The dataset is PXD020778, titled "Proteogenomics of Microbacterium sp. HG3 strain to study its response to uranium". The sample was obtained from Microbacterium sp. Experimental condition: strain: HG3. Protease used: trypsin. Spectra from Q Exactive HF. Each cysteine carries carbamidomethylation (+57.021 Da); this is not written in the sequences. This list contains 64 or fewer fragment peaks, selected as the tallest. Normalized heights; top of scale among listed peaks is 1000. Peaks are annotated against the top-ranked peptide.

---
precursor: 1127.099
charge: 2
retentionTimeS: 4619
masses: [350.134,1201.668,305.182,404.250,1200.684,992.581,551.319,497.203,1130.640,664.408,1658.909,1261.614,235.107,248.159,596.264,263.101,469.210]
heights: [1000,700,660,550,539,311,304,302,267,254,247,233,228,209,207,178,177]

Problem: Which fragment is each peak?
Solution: [(235.107, "b2"), (248.159, "y2"), (263.101, "internal DF"), (305.182, "y3"), (350.134, "b3"), (404.250, "y4"), (469.210, "a4"), (497.203, "b4"), (551.319, "y5"), (596.264, "b5"), (664.408, "y6"), (992.581, "y10"), (1200.684, "y12"), (1261.614, "b11")]

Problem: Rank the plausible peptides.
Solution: AYDFVKETVAHGGTILFVGTK [near certain]

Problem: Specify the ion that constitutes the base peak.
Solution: The ion observed at m/z 350.134 is b3. It represents the first 3 residues (AYD), charge 1+.

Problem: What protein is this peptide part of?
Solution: 30S ribosomal protein S2 (rpsB, A0ACD4B1K3, Microbacterium maritypicum), residues 53 to 73.